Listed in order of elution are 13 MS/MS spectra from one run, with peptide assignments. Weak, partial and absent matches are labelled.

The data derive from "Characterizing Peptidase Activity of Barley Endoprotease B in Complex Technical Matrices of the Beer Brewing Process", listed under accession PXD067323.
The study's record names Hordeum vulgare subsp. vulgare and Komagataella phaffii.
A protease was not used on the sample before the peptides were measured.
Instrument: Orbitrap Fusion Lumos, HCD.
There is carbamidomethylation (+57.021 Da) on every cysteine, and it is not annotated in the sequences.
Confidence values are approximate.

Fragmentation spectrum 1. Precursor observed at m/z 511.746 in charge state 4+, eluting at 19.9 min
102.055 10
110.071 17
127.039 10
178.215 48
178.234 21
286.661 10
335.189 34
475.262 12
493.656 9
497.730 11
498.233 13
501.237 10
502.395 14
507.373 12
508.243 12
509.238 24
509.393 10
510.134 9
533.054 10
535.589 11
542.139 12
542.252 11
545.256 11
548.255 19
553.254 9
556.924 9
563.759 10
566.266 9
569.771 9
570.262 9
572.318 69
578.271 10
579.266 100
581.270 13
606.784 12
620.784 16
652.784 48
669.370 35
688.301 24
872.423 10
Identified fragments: 475.262 y4; 572.318 y5; 286.661 y5++; 669.370 y6; 335.189 y6++; 501.237 b4; 872.423 b7; 579.266 b12++; 652.784 b13++; 688.301 b14++; 581.270 b18+++; 578.271 y13-NH3++; 570.262 b12-H2O++; 102.055 immonium E; 110.071 immonium H
Ranked matches:
- NETRPHHGGGGGM(+15.99)APPATRQ - strong, 90%
Precursor neutral mass: 2042.955 Da

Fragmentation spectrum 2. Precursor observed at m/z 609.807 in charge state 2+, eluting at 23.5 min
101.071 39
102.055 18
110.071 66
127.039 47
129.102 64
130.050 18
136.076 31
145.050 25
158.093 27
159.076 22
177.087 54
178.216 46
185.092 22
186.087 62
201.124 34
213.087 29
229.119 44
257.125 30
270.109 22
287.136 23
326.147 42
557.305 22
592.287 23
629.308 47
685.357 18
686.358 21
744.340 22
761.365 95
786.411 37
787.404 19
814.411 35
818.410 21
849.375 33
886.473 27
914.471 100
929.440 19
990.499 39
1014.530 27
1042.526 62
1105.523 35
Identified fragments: 177.087 y2; 818.410 y8; 990.499 y10; 1105.523 y11; 229.119 b2; 557.305 b5; 685.357 b7; 786.411 b8; 914.471 b9; 1042.526 b10; 159.076 y2-H2O; 287.136 y3-H2O; 201.124 a2; 886.473 a9; 1014.530 a10; 101.071 immonium Q
Ranked matches:
- IDTARAGTQQTG - very strong, 99%
From protein: Predicted protein (LOC123440157, F2CRD9)
Protein positions: 129-140
Precursor neutral mass: 1217.599 Da

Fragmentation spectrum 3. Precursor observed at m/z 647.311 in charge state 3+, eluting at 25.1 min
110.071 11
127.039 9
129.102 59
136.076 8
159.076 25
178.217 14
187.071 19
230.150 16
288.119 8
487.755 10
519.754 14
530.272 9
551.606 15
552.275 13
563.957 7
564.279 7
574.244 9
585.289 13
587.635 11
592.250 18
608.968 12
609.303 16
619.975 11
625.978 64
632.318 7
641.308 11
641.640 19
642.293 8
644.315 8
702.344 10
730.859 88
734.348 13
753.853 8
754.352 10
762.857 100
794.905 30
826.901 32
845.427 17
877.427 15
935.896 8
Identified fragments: 519.754 y9++; 734.348 y13++; 762.857 y14++; 826.901 y15++; 551.606 y15+++; 877.427 y16++; 585.289 y16+++; 608.968 y17+++; 187.071 b2; 288.119 b3; 487.755 y9-CH4SO++; 702.344 y13-CH4SO++; 730.859 y14-CH4SO++; 753.853 y14-H2O++; 754.352 y14-NH3++; 794.905 y15-CH4SO++; 845.427 y16-CH4SO++; 159.076 a2; 625.978 p-CH4SO+++; 641.308 p-H2O+++; 641.640 p-NH3+++; 609.303 y17+++ isotope
Ranked matches:
- DATKGTAQEARDRTM(+15.99)ATT - strong, 90%
From protein: Predicted protein (LOC123446525, F2ECH4)
Protein positions: 228-245
Precursor neutral mass: 1938.911 Da

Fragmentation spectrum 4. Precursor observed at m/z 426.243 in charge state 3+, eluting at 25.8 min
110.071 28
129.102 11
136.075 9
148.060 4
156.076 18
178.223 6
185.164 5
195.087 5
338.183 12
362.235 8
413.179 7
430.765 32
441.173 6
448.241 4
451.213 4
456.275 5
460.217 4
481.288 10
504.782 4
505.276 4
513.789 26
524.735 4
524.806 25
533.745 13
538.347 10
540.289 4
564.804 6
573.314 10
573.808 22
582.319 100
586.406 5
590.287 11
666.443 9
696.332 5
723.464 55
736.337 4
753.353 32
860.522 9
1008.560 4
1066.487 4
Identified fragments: 156.076 y1; 538.347 y4; 666.443 y5; 723.464 y6; 362.235 y6++; 860.522 y7; 430.765 y7++; 481.288 y8++; 524.806 y9++; 582.319 y10++; 1008.560 b9; 504.782 b9++; 573.314 y10-H2O++; 573.808 y10-NH3++; 195.087 int HG; 441.173 int DSTH; 110.071 immonium H
Ranked matches:
- LDSTHGKIRIH - very strong, 99%
From protein: Peroxiredoxin (LOC123425099, A0A8I6WHE5)
Protein positions: 15-25
Precursor neutral mass: 1275.707 Da

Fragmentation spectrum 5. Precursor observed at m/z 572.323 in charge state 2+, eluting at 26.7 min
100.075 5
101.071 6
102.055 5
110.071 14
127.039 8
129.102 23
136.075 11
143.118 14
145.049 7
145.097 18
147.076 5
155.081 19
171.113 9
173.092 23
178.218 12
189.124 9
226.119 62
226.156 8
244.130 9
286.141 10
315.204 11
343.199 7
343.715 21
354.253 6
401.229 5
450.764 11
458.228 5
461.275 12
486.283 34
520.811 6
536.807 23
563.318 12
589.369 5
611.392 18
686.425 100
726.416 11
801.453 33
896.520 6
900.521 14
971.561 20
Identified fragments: 189.124 y2; 461.275 y5; 589.369 y6; 686.425 y7; 343.715 y7++; 801.453 y8; 401.229 y8++; 900.521 y9; 450.764 y9++; 971.561 y10; 486.283 y10++; 536.807 y11++; 173.092 b2; 244.130 b3; 343.199 b4; 458.228 b5; 171.113 y2-H2O; 155.081 b2-H2O; 226.119 b3-H2O; 145.097 a2; 315.204 a4; 563.318 p-H2O++; 226.156 int PK; 286.141 int AVD; 354.253 int PKK; 611.392 int PKKGSL
Ranked matches:
- ATAVDPKKGSLG - very strong, 99%
From protein: Predicted protein (HvTIP1;1, D2KZ38)
Protein positions: 160-171
Precursor neutral mass: 1142.631 Da

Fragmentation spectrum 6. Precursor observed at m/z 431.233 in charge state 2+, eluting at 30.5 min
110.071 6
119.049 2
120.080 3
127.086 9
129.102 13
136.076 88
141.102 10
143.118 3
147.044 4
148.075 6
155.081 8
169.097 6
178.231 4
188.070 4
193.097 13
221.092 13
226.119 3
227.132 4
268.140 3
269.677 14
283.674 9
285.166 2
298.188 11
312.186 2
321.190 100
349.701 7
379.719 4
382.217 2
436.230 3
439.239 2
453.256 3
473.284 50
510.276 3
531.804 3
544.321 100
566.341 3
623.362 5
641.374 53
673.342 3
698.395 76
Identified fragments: 473.284 y5; 544.321 y6; 641.374 y7; 321.190 y7++; 698.395 y8; 349.701 y8++; 221.092 b2; 673.342 b7; 193.097 a2; 127.086 int GP-CO; 141.102 int PA-CO; 155.081 int GP; 169.097 int PA; 226.119 int GPA; 285.166 int AGR; 382.217 int PAGR; 453.256 int PAGRA; 566.341 int PAGRAI; 136.076 immonium Y
Ranked matches:
- YGPAGRAIG - strong, 95%
Precursor neutral mass: 860.451 Da

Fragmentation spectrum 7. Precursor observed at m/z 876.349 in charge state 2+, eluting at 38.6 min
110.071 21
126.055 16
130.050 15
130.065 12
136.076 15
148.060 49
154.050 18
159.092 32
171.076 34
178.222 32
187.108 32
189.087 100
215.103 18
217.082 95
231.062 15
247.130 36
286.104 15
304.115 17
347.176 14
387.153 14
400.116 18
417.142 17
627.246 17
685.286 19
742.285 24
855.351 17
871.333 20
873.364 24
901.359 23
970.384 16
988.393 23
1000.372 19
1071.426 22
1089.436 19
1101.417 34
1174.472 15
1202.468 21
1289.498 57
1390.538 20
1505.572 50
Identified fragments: 148.060 y1; 247.130 y2; 217.082 b2; 304.115 b3; 901.359 b8; 988.393 b9; 1089.436 b10; 1390.538 b12; 1505.572 b13; 130.050 y1-H2O; 286.104 b3-H2O; 387.153 b4-H2O; 970.384 b9-H2O; 1071.426 b10-H2O; 189.087 a2; 873.364 a8; 187.108 int DV-CO; 215.103 int DV; 231.062 int DD; 417.142 int WDD; 110.071 immonium H; 159.092 immonium W
Ranked matches:
- SESTTEEHSTWDDVE - very strong, 99%
Precursor neutral mass: 1750.683 Da

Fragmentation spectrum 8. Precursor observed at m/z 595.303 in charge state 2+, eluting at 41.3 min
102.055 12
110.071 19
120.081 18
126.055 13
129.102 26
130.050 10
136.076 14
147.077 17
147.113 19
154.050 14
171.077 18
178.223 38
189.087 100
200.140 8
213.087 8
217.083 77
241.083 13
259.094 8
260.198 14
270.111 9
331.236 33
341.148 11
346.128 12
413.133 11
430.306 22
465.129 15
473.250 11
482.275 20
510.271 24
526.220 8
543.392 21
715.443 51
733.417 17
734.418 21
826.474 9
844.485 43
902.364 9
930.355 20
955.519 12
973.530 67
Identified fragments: 147.113 y1; 260.198 y2; 331.236 y3; 430.306 y4; 543.392 y5; 715.443 y7; 844.485 y8; 973.530 y9; 217.083 b2; 346.128 b3; 129.102 y1-H2O; 826.474 y8-H2O; 955.519 y9-H2O; 189.087 a2; 241.083 int EE-H2O; 259.094 int EE; 102.055 immonium E
Ranked matches:
- SEEEGDIVALK - very strong, 99%
From protein: Aspartic proteinase (LOC123450729, A0A287GN26)
Protein positions: 67-77
Precursor neutral mass: 1188.591 Da

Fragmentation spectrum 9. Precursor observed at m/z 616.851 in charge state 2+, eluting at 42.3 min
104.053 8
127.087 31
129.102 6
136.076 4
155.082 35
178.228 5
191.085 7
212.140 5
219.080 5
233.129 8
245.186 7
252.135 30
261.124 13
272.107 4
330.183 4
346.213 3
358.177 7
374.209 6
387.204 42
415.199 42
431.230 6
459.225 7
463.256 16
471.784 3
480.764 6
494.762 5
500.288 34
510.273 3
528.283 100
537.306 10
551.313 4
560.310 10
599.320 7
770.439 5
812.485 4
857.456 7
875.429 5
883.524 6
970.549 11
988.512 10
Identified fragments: 245.186 y2; 219.080 b2; 875.429 b8; 988.512 b9; 494.762 b9++; 272.107 b3-H2O; 191.085 a2; 104.053 immonium M
Ranked matches:
- MSAEKAKEIIL - moderate, 70%
Precursor neutral mass: 1231.687 Da

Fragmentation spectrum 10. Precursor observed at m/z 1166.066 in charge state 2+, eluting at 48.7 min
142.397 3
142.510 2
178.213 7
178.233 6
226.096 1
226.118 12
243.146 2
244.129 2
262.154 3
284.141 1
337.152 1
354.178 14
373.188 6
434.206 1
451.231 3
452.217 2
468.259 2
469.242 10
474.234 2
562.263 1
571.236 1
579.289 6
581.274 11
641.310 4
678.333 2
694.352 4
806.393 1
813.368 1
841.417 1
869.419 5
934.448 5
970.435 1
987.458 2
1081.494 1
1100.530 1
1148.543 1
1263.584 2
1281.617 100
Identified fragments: 244.129 y2; 469.242 y4; 841.417 y7; 337.152 b3; 434.206 b4; 581.274 b5; 678.333 b6; 806.393 b7; 934.448 b8; 226.118 y2-H2O; 354.178 y3-H2O; 451.231 y4-H2O; 452.217 y4-NH3
Ranked matches:
- (-17.03)-QPQPFPQQPFPSQQPFPQQP - strong, 90%
From protein: B hordein (Q0PIV6)
Protein positions: 71-90
Precursor neutral mass: 2330.117 Da

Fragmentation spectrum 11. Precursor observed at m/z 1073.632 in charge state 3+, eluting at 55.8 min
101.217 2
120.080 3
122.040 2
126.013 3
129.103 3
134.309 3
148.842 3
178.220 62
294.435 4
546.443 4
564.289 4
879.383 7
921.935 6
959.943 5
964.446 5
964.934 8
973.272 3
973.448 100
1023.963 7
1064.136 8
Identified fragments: -
Ranked matches: not identified
Precursor neutral mass: 3217.874 Da

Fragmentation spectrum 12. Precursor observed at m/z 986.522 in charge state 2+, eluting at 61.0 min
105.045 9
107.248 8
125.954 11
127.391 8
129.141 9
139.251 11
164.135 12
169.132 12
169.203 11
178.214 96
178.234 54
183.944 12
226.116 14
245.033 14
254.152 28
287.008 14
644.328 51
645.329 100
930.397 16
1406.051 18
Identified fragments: -
Ranked matches: no peptide assigned
Precursor neutral mass: 1971.029 Da

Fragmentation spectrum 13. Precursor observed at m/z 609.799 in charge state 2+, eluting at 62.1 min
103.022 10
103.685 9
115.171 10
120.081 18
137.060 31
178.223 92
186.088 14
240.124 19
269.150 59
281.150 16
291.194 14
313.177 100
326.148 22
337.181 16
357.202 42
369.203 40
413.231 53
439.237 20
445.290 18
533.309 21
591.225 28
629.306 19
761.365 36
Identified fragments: -
Ranked matches: not identified
Precursor neutral mass: 1217.583 Da